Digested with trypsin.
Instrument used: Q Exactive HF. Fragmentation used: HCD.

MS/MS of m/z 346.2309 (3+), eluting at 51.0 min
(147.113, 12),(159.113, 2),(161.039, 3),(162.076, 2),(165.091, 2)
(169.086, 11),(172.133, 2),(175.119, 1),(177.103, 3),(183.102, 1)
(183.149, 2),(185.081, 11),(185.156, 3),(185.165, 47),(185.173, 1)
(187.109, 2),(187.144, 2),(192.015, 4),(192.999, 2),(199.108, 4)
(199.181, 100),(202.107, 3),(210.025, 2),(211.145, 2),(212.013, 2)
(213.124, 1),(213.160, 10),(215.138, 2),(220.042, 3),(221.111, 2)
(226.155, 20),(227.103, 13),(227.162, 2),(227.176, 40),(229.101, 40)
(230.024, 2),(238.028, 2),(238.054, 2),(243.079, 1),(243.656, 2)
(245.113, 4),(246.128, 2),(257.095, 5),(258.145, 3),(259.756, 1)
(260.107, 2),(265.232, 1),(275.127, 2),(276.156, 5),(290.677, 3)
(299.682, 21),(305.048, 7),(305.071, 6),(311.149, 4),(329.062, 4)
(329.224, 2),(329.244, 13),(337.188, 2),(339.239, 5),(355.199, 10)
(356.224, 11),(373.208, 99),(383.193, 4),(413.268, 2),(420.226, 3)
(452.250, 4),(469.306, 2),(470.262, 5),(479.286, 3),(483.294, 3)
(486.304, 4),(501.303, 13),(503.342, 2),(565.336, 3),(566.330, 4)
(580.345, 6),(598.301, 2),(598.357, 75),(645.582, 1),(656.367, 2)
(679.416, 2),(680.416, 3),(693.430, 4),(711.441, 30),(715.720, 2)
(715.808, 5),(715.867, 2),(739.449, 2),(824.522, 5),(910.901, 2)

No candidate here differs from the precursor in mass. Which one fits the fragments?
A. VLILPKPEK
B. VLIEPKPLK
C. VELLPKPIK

A = VLILPKPEK. For the b and y ions, the match counts are 12 for A, 6 for B and 2 for C.

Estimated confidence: near certain, 99%
What each peak is: 147.113 = y_1; 276.156 = y_2; 373.208 = y_3; 187.109 = y_3^2; 501.303 = y_4; 598.357 = y_5; 299.682 = y_5^2; 711.441 = y_6; 356.224 = y_6^2; 824.522 = y_7; 469.306 = y_8^2; 213.160 = b_2; 258.145 = y_2-18; 355.199 = y_3-18; 483.294 = y_4-18; 580.345 = y_5-18; 290.677 = y_5-18^2; 693.430 = y_6-18; 185.165 = a_2; 183.149 = LP-28 internal; 199.108 = PE-28 internal; 199.181 = LI-28 internal; 211.145 = LP internal; 226.155 = PK internal; 227.103 = PE internal; 227.176 = LI internal; 339.239 = LPK internal; 452.250 = PKPE internal